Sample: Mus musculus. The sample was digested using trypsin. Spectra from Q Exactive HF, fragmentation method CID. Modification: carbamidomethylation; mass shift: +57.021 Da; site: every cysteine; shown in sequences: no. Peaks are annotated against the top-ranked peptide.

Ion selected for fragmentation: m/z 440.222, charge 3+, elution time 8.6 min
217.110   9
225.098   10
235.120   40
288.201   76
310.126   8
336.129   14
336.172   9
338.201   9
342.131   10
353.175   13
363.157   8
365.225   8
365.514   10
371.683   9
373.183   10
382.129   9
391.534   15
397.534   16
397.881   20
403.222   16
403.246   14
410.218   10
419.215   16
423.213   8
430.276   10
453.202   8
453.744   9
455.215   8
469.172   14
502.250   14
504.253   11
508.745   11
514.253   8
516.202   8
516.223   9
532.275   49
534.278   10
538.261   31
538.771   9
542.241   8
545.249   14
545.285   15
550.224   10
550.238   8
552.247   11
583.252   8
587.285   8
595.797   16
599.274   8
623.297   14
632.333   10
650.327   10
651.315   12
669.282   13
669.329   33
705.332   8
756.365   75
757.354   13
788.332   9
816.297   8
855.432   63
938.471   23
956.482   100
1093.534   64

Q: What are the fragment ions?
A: 288.20 -> y2+ +IR, 403.22 -> y3+ +D, 532.28 -> y4+ +E, 669.33 -> y5+ +H, 756.37 -> y6+ +S, 855.43 -> y7+ +V, 956.48 -> y8+ +T, 1093.53 -> y9+ +H, 595.80 -> y10++ +P, 397.53 -> y10+++, 650.33 -> b7+, 516.22 -> b10++ +HED, 514.25 -> y4-H2O+, 651.32 -> y5-H2O+, 419.22 -> y7-H2O++, 938.47 -> y8-H2O+, 538.26 -> y9-H2O++, 587.29 -> y10-NH3++, 545.29 -> b6-H2O+, 225.10 -> int(SH), 235.12 -> int(PH)

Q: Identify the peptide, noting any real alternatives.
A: GAPHTVSHEDIR, probability 99%